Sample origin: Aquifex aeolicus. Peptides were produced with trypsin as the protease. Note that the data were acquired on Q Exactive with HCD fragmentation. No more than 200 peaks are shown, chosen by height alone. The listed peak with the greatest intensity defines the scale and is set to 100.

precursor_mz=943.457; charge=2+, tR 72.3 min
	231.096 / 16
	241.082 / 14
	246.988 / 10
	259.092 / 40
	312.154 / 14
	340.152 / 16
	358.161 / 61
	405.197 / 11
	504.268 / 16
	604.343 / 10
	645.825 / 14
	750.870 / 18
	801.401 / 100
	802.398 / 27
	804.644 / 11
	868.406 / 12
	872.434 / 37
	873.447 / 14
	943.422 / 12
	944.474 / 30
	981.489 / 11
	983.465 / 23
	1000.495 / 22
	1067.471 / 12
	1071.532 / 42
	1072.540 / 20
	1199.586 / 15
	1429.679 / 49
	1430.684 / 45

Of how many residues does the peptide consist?
Number of residues: 17.

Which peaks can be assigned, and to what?
405.197: y3+ +EEK, 504.268: y4+ +V, 801.401: y7+ +PAE, 872.434: y8+ +A, 1000.495: y9+ +Q, 1071.532: y10+ +A, 1199.586: y11+ +Q, 1429.679: y13+ +TE, 259.092: b2+ +EE, 358.161: b3+ +V, 983.465: y9-NH3+, 241.082: b2-H2O+, 340.152: b3-H2O+, 868.406: b8-H2O+, 231.096: a2+, 802.398: y7+ M+1, 1072.540: y10+ M+1, 1430.684: y13+ M+1

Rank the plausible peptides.
EEVVTEQAQAPAEVEEK - very high, 99%

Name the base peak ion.
m/z 801.401: y7+, the last 7 residues (PAEVEEK), charge 1+.

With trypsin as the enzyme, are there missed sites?
No, none.

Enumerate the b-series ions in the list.
b2 and b3.

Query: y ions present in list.
y3, y4, y7, y8, y9, y10, y11 and y13.